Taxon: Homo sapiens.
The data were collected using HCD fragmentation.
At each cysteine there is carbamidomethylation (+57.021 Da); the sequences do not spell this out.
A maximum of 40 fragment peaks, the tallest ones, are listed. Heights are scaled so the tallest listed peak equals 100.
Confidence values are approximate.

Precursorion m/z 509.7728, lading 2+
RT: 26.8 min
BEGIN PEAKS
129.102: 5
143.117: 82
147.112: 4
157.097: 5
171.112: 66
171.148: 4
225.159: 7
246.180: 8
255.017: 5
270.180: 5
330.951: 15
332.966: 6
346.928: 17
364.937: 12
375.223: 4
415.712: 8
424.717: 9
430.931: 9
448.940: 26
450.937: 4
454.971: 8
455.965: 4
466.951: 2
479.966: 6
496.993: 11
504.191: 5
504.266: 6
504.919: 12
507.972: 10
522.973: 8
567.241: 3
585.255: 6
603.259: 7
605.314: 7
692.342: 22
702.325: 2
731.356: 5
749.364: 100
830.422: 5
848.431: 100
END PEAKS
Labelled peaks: y1-H2O at 129.102 | a2 at 143.117 | y1 at 147.112 | VG internal at 157.097 | b2 at 171.112 | y2 at 246.180 | b3 at 270.180 | y3 at 375.223 | y8-H2O 2+ at 415.712 | y8 2+ at 424.717 | y4 at 504.266 | y5 at 605.314 | y6 at 692.342 | y7-H2O at 731.356 | y7 at 749.364 | y8-H2O at 830.422 | y8 at 848.431
ID: AVVGSTEEVK (0.99)
Chemical formula: C43H75N11O17
Calculated monoisotopic mass: 1017.5342 Da
Precursor error: -3.1 ppm
Cleavages seen: 8 of 9
Neutral mass: 1017.531 Da
Residues the ladder does not order: A1-V2